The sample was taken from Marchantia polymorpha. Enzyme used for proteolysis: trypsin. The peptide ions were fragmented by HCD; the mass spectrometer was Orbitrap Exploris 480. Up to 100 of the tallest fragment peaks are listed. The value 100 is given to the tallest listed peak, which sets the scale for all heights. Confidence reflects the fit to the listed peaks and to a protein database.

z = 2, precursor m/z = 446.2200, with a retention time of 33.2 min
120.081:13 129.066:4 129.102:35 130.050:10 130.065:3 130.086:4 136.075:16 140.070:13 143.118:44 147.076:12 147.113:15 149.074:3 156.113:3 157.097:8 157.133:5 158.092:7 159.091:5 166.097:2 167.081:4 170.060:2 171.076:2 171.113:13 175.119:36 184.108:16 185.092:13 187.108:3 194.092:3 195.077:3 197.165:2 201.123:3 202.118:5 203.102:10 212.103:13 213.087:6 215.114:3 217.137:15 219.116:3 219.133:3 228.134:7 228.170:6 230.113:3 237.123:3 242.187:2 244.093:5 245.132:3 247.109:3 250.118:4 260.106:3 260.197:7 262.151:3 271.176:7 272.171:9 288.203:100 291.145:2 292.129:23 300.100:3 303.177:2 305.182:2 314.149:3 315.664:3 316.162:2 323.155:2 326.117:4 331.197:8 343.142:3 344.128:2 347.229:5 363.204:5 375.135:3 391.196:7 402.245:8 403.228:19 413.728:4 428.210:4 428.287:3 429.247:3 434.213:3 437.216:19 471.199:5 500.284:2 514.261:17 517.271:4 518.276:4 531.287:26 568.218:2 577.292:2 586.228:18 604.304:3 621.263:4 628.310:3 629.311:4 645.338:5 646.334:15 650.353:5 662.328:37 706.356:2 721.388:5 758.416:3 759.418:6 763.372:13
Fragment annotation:
175.119,y(1) +R
288.203,y(2) +L
403.228,y(3) +D
531.287,y(4) +Q
662.328,y(5) +M
763.372,y(6) +T
230.113,b(2) +QT
158.092,y(1)-NH3
271.176,y(2)-NH3
514.261,y(4)-NH3
323.155,y(5)-NH3^2
212.103,b(2)-H2O
213.087,b(2)-NH3
343.142,b(3)-H2O
344.128,b(3)-NH3
471.199,b(4)-H2O
586.228,b(5)-H2O
202.118,a(2)
437.216,parent-H2O^2
375.135,internal MQD
Best candidate: QTMQDLR, near certain, 99%
Elemental formula: C35H62N12O13S | Monoisotopic mass: 890.4280 Da | Precursor mass error: -2.9 ppm | Share of listed intensity explained: 40% | Stretches of unproven order: none